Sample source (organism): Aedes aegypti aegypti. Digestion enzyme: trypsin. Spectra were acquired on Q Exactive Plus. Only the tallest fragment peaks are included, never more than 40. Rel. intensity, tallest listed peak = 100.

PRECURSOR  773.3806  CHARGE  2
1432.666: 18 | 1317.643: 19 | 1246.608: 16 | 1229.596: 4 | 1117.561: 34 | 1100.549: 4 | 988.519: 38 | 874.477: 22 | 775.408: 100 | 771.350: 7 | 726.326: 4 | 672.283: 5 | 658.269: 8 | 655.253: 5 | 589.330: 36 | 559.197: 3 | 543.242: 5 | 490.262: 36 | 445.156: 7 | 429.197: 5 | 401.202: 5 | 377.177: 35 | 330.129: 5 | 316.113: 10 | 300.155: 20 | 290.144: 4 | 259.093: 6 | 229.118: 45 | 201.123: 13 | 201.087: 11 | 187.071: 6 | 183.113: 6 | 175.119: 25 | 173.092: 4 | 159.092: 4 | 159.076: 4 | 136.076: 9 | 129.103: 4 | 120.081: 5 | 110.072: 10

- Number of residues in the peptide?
  Peptide length = 13 residues.

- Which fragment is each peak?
  175.12 is y1 +R, 290.14 is y2 +D, 377.18 is y3 +S, 490.26 is y4 +I, 589.33 is y5 +V, 775.41 is y6 +W, 874.48 is y7 +V, 988.52 is y8 +N, 1117.56 is y9 +E, 1246.61 is y10 +E, 1317.64 is y11 +A, 1432.67 is y12 +D, 229.12 is b2 +ID, 300.16 is b3 +A, 429.20 is b4 +E, 672.28 is b6 +EN, 771.35 is b7 +V, 655.25 is b6-NH3, 201.12 is a2, 401.20 is a4, 159.08 is int DA-CO, 173.09 is int AE-CO, 187.07 is int DA, 201.09 is int AE, 259.09 is int EE, 316.11 is int DAE, 330.13 is int AEE, 445.16 is int DAEE, 159.09 is imm. W

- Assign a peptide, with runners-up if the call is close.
  IDAEENVWVISDR
Estimated confidence: 0.99